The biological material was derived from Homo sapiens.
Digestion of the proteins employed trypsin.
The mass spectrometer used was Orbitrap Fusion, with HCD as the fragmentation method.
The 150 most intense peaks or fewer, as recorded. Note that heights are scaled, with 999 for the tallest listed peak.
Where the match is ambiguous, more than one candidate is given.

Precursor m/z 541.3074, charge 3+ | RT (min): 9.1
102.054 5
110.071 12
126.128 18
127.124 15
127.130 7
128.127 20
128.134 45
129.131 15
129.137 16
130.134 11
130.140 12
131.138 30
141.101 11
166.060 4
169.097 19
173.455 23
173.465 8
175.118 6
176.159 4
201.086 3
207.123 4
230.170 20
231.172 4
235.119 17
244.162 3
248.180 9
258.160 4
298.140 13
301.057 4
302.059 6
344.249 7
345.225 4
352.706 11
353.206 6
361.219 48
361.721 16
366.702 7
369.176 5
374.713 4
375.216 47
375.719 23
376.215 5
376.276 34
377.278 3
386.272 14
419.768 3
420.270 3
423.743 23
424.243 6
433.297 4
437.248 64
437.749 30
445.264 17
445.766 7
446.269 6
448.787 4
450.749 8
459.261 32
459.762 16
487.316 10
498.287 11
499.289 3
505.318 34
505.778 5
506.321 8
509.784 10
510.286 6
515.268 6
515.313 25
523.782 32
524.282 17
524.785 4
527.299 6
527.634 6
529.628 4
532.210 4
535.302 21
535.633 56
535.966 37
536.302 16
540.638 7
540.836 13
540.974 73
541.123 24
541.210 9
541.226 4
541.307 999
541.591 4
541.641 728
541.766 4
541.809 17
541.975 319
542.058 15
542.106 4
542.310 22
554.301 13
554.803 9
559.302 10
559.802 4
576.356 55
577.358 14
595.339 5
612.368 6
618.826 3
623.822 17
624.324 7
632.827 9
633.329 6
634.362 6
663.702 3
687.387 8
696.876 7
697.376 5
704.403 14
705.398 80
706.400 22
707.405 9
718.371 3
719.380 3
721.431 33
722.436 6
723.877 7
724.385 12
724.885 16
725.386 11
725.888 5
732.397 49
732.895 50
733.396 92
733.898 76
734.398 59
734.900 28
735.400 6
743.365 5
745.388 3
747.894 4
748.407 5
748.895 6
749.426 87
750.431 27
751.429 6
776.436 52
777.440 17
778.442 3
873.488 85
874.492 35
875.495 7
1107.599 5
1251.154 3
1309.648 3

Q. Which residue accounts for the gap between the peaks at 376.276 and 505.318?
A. A gap of 129.042 fits glutamate (E), residue mass 129.043.

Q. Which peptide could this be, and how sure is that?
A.
- (tmt)-REPHPAEAEK(tmt): 99%

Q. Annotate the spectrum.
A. prec(3+) (541.307), prec(3+)+i (541.641), prec(3+)+2i (541.975), b4 (749.426), y6 (873.488), y4 (705.398), y6(2+) (437.248), prec-17(3+) (535.633), y3 (576.356), y5 (776.436), b4-17 (732.397), b4(2+) (375.216), reporter ion (128.134), prec-17(3+)+i (535.966), y6+i (874.492), y1 (376.276), y2 (505.318), a4 (721.431), b7(2+) (523.782), b6(2+) (459.261), reporter ion (131.138), y6(2+)+i (437.749), b4+i (750.431), b2 (515.313), b5(2+) (423.743), b4(2+)+i (375.719), y4+i (706.400), prec(3+)+3i (542.310), prec-18(3+) (535.302), reporter ion (128.127), intact tag (230.170), internal PA (169.097), reporter ion (126.128), b7(2+)+i (524.282), internal PH (235.119), b9(2+) (623.822), y5+i (777.440), prec-17(3+)+2i (536.302), b6(2+)+i (459.762), reporter ion (129.137), reporter ion (129.131), reporter ion (127.124), y3+i (577.358), b1 (386.272), internal PAE (298.140), y8(2+) (554.301), reporter ion (130.140), imm H (110.071), b2-17 (498.287), reporter ion (130.134), internal PA-28 (141.101), b8(2+) (559.302), a2 (487.316), y4+2i (707.405), y8(2+)+i (554.803), y4-18 (687.387), y2+i (506.321), b6-17(2+) (450.749), b4-17(2+) (366.702), b9(2+)+i (624.324), reporter ion (127.130), y6+2i (875.495), b5(2+)+i (424.243), b3 (612.368), b4+2i (751.429), b7-17(2+) (515.268), a4+i (722.436), internal PAEA (369.176), y7(2+) (505.778), imm E (102.054), y8 (1107.599), b3-17 (595.339), b8(2+)+i (559.802), b7(2+)+2i (524.785), intact tag+i (231.172), internal PH-28 (207.123), b2(2+) (258.160), internal AE (201.086), b2-17+i (499.289), y9(2+) (618.826), y1+i (377.278), y5+2i (778.442)

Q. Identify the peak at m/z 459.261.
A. Ion b6(2+) is the peak at m/z 459.261: the first 6 residues (REPHPA), charge 2+.